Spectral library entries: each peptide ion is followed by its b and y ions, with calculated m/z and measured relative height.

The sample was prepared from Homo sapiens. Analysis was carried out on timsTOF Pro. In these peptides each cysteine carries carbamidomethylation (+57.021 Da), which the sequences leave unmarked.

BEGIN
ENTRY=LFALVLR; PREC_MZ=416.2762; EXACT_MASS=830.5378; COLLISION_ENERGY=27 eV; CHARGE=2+
m/z | abundance | Annotation
:--- | :--- | :---
261.160 | 32 | b2
332.197 | 77 | b3
387.271 | 32 | y3
500.355 | 69 | y4
571.393 | 100 | y5
718.461 | 26 | y6
END

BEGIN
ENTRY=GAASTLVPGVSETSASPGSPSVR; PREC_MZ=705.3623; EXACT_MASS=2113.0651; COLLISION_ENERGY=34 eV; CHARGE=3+
m/z | abundance | Annotation
:--- | :--- | :---
287.135 | 30 | b4
350.193 | 58 | y7²⁺
361.219 | 38 | y3
388.183 | 20 | b5
393.709 | 45 | y8²⁺
458.272 | 50 | y4
472.743 | 42 | y10²⁺
501.267 | 37 | b6
523.267 | 32 | y11²⁺
545.304 | 41 | y5
600.335 | 49 | b7
602.326 | 30 | y6
697.388 | 41 | b8
699.378 | 100 | y7
757.876 | 65 | y16²⁺
786.410 | 50 | y8
807.410 | 46 | y17²⁺
853.478 | 32 | b10
857.448 | 27 | y9
863.952 | 4 | y18²⁺
914.476 | 23 | y19²⁺
940.510 | 43 | b11
944.480 | 49 | y10
1045.527 | 35 | y11
1170.600 | 5 | b13
1261.602 | 36 | y13
1514.745 | 4 | y16
END

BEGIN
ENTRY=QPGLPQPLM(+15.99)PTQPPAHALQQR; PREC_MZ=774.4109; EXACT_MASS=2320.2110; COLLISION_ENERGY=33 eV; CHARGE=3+
m/z | abundance | Annotation
:--- | :--- | :---
226.119 | 48 | b2
493.277 | 49 | b5
509.283 | 94 | y9²⁺
544.320 | 26 | y4
573.312 | 87 | y10²⁺
615.357 | 86 | y5
621.336 | 67 | b6
672.363 | 100 | y12²⁺
745.880 | 98 | y13²⁺
831.472 | 14 | b8
850.949 | 48 | y15²⁺
920.506 | 49 | y8
963.504 | 56 | y17²⁺
978.508 | 20 | b9
1017.559 | 51 | y9
1304.667 | 32 | b12
1490.753 | 7 | y13
END